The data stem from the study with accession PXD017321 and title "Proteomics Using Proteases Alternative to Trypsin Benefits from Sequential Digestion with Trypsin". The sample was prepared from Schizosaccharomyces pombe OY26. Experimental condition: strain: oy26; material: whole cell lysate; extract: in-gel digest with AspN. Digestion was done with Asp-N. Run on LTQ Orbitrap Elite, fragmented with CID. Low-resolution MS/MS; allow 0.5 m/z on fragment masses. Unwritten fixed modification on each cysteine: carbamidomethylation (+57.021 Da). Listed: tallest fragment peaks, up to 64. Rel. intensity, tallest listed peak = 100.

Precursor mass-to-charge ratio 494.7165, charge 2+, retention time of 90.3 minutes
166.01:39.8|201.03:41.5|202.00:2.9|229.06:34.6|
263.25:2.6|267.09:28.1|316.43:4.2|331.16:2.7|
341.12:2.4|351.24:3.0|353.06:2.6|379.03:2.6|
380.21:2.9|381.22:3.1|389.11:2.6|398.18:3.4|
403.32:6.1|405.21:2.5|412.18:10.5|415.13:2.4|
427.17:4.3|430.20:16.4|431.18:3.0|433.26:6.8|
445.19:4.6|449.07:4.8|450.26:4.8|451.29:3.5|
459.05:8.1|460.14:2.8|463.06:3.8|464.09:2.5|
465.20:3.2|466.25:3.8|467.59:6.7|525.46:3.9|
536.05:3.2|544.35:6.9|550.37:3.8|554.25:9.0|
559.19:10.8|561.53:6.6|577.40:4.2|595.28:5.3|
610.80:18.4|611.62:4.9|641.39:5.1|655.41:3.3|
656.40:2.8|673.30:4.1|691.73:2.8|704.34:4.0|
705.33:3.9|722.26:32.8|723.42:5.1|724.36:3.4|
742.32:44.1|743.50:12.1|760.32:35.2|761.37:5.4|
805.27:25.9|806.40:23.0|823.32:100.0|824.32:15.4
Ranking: {"DISENYTF": "99%"}
Formula: C44H61N9O17
Share of listed intensity explained: 62%
Backbone bonds with an ion: 6 of 7
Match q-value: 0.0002
Precursor neutral mass: 987.418 Da
Residues whose order the peaks leave open: D1-I2
Annotation:
166.01:39.8 [y1]|201.03:41.5 [a2]|202.00:2.9 [?]|229.06:34.6 [b2]|
263.25:2.6 [?]|267.09:28.1 [y2]|316.43:4.2 [?]|331.16:2.7 [?]|
341.12:2.4 [?]|351.24:3.0 [?]|353.06:2.6 [?]|379.03:2.6 [?]|
380.21:2.9 [?]|381.22:3.1 [?]|389.11:2.6 [?]|398.18:3.4 [?]|
403.32:6.1 [?]|405.21:2.5 [?]|412.18:10.5 [y3-H2O]|415.13:2.4 [?]|
427.17:4.3 [b4-H2O]|430.20:16.4 [y3]|431.18:3.0 [y3 isotope]|433.26:6.8 [?]|
445.19:4.6 [b4]|449.07:4.8 [?]|450.26:4.8 [?]|451.29:3.5 [?]|
459.05:8.1 [?]|460.14:2.8 [?]|463.06:3.8 [?]|464.09:2.5 [?]|
465.20:3.2 [?]|466.25:3.8 [?]|467.59:6.7 [?]|525.46:3.9 [?]|
536.05:3.2 [?]|544.35:6.9 [?]|550.37:3.8 [?]|554.25:9.0 [?]|
559.19:10.8 [b5]|561.53:6.6 [?]|577.40:4.2 [?]|595.28:5.3 [?]|
610.80:18.4 [?]|611.62:4.9 [?]|641.39:5.1 [?]|655.41:3.3 [?]|
656.40:2.8 [?]|673.30:4.1 [y5]|691.73:2.8 [?]|704.34:4.0 [b6-H2O]|
705.33:3.9 [?]|722.26:32.8 [b6]|723.42:5.1 [b6 isotope]|724.36:3.4 [?]|
742.32:44.1 [?]|743.50:12.1 [?]|760.32:35.2 [y6]|761.37:5.4 [y6 isotope]|
805.27:25.9 [b7-H2O]|806.40:23.0 [?]|823.32:100.0 [b7]|824.32:15.4 [b7 isotope]